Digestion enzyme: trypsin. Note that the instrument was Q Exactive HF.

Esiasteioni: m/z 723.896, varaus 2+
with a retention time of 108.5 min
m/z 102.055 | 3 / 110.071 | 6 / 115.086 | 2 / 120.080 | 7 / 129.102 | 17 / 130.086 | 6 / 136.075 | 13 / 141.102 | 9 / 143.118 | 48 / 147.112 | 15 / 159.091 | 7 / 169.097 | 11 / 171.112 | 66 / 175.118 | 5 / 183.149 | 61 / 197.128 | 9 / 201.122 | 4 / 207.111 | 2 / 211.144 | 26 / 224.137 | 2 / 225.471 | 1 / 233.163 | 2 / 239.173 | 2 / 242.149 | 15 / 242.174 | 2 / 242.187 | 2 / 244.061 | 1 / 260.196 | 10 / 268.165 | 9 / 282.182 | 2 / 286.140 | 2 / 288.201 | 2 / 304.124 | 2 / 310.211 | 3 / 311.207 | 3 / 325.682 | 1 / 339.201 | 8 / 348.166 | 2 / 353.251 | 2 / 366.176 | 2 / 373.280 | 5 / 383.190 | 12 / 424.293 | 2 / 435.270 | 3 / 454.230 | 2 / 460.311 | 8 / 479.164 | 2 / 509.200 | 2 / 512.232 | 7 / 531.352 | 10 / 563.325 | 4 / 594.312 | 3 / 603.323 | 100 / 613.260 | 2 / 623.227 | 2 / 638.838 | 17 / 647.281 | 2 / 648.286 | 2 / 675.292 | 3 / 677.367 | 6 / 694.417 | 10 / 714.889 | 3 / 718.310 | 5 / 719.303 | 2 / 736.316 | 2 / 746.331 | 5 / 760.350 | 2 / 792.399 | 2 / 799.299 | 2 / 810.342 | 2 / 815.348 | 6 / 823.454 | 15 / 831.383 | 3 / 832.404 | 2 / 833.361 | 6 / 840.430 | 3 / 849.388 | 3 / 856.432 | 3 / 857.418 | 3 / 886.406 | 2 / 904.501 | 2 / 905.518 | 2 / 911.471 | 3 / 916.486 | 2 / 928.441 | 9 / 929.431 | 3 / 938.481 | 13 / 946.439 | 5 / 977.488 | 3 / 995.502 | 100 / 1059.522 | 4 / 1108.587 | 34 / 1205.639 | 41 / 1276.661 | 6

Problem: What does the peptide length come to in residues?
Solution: Residues: 14.

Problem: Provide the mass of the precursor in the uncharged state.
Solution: Neutral mass: 1445.777 Da; formula: (m/z − 1.00728) × 2.

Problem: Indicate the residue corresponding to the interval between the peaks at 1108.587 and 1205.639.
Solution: Observed 97.052, residue mass 97.053, matched to proline (P).

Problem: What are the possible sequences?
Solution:
#1 GLAPLGDEYASILK - 99%

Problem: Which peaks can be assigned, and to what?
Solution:
102.06 imm. E
129.10 y1-18
130.09 y1-17
136.08 imm. Y
141.10 internal AP-28
143.12 a2
147.11 y1
169.10 internal AP
171.11 b2
183.15 internal PL-28
201.12 internal SI
211.14 internal PL
224.14 b3-18
242.15 b3
242.19 y2-18
260.20 y2
268.17 internal PLG
282.18 internal LAP
286.14 internal LGD
311.21 a4
339.20 b4
373.28 y3
383.19 internal PLGD
460.31 y4
512.23 internal PLGDE
531.35 y5
594.31 y11-18^2
603.32 y11^2
638.84 y12^2
675.29 internal PLGDEY
694.42 y6
714.89 precursor-18^2
823.45 y7
938.48 y8
977.49 y9-18
995.50 y9
1108.59 y10
1205.64 y11

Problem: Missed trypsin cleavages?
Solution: The peptide contains none.

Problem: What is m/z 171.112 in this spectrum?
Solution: m/z: 171.112 | Ion: b2 | Description: the first 2 residues (GL), charge 1+

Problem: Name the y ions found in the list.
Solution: y1, y2, y3, y4, y5, y6, y7, y8, y9, y10, y11 and y12.